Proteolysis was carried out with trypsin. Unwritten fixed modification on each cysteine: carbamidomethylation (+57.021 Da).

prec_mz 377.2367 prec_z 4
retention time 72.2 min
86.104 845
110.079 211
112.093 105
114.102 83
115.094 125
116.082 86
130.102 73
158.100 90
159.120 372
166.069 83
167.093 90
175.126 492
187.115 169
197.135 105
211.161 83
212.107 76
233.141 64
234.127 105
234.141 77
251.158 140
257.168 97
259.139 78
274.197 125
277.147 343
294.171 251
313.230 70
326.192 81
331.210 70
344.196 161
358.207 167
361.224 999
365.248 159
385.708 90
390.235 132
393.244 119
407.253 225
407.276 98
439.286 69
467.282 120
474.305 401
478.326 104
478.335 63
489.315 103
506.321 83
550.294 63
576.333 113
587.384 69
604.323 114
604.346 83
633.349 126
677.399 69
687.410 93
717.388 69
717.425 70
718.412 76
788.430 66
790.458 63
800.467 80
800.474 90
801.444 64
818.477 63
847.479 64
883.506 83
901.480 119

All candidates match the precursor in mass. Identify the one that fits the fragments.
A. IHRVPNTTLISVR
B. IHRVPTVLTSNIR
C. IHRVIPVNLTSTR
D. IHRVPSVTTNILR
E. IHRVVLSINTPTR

IHRVPNTTLISVR, option A. Matched b and y ions by option: 7 for A, 2 for B, 2 for C, 3 for D and 4 for E.

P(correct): 99%
Peak identities: y3 at 361.224, y4 at 474.305, b3 at 407.253, y3-NH3 at 344.196, a4 at 478.326, b4 at 506.321, b7-H2O at 800.467, b6 at 717.425, y5 at 587.384, b2-H2O at 233.141, b7-NH3 at 801.444, b7 at 818.477